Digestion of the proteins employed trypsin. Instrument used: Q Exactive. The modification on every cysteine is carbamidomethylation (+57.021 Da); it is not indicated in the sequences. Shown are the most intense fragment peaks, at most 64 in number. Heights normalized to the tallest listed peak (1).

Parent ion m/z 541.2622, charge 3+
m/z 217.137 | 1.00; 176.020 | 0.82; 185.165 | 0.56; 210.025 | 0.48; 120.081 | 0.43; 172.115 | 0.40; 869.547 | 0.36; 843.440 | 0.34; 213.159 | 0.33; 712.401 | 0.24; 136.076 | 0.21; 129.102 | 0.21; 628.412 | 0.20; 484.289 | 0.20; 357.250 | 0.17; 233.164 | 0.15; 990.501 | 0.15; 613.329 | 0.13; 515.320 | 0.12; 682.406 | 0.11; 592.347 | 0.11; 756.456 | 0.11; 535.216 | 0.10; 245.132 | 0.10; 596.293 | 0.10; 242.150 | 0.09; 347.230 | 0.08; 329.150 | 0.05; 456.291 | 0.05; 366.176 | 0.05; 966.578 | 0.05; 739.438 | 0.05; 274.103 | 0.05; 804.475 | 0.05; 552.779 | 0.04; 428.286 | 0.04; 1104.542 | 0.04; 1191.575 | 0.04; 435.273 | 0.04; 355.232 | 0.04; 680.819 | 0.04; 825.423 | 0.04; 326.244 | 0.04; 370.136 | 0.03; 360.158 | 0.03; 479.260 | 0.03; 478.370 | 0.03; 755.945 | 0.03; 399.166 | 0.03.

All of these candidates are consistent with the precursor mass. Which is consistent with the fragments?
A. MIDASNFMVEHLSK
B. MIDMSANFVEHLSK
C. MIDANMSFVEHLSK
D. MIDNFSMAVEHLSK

A, sequence MIDASNFMVEHLSK. Matched b and y ions per candidate: 12 for A, 6 for B, 8 for C and 6 for D.

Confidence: 99%
Fragment annotation: 347.230 [y3+]; 484.289 [y4+]; 613.329 [y5+]; 712.401 [y6+]; 843.440 [y7+]; 990.501 [y8+]; 1104.542 [y9+]; 552.779 [y9++]; 1191.575 [y10+]; 596.293 [y10++]; 245.132 [b2+]; 360.158 [b3+]; 129.102 [y1-H2O+]; 825.423 [y7-H2O+]; 680.819 [y12-NH3++]; 217.137 [a2+]; 274.103 [int DAS]; 366.176 [int VEH]; 479.260 [int VEHL]; 120.081 [imm F]